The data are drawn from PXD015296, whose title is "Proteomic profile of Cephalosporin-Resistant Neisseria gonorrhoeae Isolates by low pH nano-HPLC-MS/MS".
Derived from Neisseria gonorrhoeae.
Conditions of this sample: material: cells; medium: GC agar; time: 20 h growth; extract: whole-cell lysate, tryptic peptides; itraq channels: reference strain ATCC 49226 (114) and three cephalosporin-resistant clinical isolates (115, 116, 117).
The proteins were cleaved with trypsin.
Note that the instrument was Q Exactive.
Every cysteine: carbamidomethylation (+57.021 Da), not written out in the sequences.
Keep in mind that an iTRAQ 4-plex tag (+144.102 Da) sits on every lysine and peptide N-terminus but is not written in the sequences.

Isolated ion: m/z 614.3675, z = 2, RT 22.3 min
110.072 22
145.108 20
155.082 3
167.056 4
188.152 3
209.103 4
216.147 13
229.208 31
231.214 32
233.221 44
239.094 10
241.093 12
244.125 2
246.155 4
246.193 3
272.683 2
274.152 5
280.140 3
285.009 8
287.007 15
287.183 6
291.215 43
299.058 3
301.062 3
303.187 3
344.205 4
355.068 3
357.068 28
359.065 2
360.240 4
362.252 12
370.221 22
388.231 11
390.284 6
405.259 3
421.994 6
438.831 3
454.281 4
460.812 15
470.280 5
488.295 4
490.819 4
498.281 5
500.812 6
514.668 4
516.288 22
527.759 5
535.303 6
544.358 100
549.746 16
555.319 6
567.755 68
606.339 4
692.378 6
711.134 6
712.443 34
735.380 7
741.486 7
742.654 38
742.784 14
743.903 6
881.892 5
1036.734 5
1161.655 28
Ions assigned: 291.215 = y1 +K; 390.284 = y2 +V; 544.358 = y4 +PG; 712.443 = y6 +PA; 216.147 = b1 +A; 287.183 = b2 +A; 388.231 = b3 +T; 516.288 = b4 +Q; 370.221 = b3-H2O; 498.281 = b4-H2O; 188.152 = a1; 360.240 = a3; 488.295 = a4; 145.108 = intact tag
Putative IDs:
1) AATQPAPGVK	0.99
Modifications: only the fixed ones | Elemental formula: C49[13C]6H94N14[15N]2O15 | Monoisotopic mass: 1226.7227 Da | Error: -1.8 ppm | Matched intensity: 35% | Bonds covered: 7 of 9 | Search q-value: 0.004